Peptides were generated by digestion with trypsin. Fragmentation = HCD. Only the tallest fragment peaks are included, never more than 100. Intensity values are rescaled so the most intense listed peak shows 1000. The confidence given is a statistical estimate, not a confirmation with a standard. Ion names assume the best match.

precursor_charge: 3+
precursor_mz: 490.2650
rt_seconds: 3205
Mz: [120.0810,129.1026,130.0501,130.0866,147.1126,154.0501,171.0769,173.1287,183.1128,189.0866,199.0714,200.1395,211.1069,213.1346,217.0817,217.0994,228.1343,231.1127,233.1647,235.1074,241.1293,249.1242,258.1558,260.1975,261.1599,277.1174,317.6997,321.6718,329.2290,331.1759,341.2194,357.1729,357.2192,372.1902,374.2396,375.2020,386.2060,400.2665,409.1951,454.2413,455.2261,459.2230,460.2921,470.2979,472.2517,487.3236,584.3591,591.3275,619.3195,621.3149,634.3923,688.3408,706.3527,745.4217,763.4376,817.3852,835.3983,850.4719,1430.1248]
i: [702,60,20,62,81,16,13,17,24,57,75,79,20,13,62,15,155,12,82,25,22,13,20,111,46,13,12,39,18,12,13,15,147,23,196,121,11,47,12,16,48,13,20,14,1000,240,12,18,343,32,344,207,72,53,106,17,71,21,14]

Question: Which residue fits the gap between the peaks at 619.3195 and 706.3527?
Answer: They sit 87.0332 apart, and that matches serine (S) (residue mass 87.0320).

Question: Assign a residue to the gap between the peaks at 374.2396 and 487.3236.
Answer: The residue matching the gap of 113.0840 is leucine or isoleucine (L/I), residue mass 113.0841.

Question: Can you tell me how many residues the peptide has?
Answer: A total of 12 residues.

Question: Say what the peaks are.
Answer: b4 at 472.25, Imm-F at 120.08, y5 at 634.39, b5 at 619.32, y4 at 487.32, b6-H2O at 688.34, y3 at 374.24, int LN at 228.13, int FLN at 375.20, y2 at 260.20, y6 at 763.44, int FL-CO at 233.16, y1 at 147.11, int LN-CO at 200.14, int SE-H2O at 199.07, b6 at 706.35, b7 at 835.40, y1-NH3 at 130.09, int SE at 217.08, y1-H2O at 129.10, int SE-CO at 189.09, y6-H2O at 745.42, b4-NH3 at 455.23, int FL at 261.16, int FS at 235.11, b2-NH3 at 241.13, y7 at 850.47, b2 at 258.16, a3 at 329.23, a5 at 591.33, b7-H2O at 817.39, b4-H2O at 454.24, int FS-H2O at 217.10, y4-NH3 at 470.30, int EF-CO at 249.12, int EF at 277.12, int LNI at 341.22, y5++ at 317.70, b7-H2O++ at 409.20

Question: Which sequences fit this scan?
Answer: RTVDFSEFLNIK
Estimated probability: 99%

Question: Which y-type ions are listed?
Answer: y1, y2, y3, y4, y5, y6 and y7.

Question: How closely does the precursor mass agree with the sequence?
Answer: m/z calculated: 490.2647. Resulting error: +0.7 ppm.